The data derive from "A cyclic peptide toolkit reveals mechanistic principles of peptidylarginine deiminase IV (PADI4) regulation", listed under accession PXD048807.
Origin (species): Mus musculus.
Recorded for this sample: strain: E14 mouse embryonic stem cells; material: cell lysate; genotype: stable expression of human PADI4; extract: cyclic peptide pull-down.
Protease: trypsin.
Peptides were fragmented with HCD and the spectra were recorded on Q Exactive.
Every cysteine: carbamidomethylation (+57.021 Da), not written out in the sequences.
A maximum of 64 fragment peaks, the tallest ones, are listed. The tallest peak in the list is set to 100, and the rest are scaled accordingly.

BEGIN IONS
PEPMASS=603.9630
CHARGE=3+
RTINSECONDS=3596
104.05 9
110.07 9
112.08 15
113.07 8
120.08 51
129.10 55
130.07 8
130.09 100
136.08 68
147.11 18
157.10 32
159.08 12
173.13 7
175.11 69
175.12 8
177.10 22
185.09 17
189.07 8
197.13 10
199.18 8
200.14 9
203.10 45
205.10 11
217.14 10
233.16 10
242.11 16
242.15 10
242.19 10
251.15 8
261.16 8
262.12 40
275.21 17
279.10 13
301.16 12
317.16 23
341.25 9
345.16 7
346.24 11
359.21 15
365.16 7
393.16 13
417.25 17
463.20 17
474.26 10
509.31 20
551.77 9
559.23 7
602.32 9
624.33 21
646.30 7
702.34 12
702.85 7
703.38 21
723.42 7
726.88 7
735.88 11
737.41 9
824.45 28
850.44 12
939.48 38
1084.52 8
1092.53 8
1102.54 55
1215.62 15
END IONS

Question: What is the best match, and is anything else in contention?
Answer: {"TTGFGMIYDSLDYAKK": "99%"}

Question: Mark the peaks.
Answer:
m/z 104.05: M immonium
m/z 120.08: F immonium
m/z 129.10: y1-H2O
m/z 130.09: y1-NH3
m/z 136.08: Y immonium
m/z 147.11: y1
m/z 159.08: int TG
m/z 175.11: a2
m/z 177.10: int GF-CO
m/z 185.09: b2-H2O
m/z 189.07: int GM
m/z 200.14: int AK
m/z 203.10: b2
m/z 205.10: int GF
m/z 242.11: b3-H2O
m/z 262.12: int GFG
m/z 275.21: y2
m/z 279.10: int YD
m/z 346.24: y3
m/z 393.16: int GFGM
m/z 509.31: y4
m/z 551.77: y9++
m/z 624.33: y5
m/z 702.34: y12++
m/z 737.41: y6
m/z 824.45: y7
m/z 939.48: y8
m/z 1084.52: y9-H2O
m/z 1102.54: y9
m/z 1215.62: y10
Apparently also in the isolation window: LKVPPAINQFTQALDR (3+), giving y1 175.12, b2 242.19, b3 341.25, y4 474.26, y5 602.32, y7 850.44